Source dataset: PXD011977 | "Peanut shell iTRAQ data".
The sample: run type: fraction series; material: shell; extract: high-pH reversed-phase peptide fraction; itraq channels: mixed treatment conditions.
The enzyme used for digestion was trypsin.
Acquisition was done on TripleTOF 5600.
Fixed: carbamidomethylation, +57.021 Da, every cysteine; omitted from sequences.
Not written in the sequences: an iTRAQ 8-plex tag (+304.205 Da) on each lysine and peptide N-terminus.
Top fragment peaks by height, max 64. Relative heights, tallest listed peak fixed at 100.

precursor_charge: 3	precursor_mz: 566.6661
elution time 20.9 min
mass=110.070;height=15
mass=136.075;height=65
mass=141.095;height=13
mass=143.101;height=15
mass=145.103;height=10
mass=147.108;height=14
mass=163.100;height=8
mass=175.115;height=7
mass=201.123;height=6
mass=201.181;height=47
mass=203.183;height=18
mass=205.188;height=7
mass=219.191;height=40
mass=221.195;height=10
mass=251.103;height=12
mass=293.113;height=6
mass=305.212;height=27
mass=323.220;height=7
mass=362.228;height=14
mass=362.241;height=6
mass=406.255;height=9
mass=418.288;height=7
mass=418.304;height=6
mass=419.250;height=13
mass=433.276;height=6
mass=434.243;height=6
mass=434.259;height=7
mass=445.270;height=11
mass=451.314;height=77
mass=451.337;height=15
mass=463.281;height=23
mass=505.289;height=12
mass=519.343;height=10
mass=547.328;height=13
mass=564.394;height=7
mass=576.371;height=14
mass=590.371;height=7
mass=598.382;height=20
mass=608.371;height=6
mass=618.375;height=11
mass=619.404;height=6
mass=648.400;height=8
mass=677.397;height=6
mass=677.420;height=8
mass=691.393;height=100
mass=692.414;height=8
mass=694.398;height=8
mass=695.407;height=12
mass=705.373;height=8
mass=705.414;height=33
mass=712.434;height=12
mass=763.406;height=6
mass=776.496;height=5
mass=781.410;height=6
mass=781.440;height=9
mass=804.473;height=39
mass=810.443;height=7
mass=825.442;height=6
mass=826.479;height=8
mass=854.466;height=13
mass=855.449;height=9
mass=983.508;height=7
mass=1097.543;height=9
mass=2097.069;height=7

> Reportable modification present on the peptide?
No reportable modification.

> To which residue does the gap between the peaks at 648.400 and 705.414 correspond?
The gap comes to 57.014. The residue that fits is glycine (G), residue mass 57.021.

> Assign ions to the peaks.
451.31 (y1+ +K), 694.40 (y3+ +QD), 781.44 (y4+ +S), 406.26 (b1+ +T), 519.34 (b2+ +L), 648.40 (b3+ +E), 705.41 (b4+ +G), 804.47 (b5+ +V), 305.21 (whole tag)

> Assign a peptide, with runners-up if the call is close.
TLEGVISQDK (99%)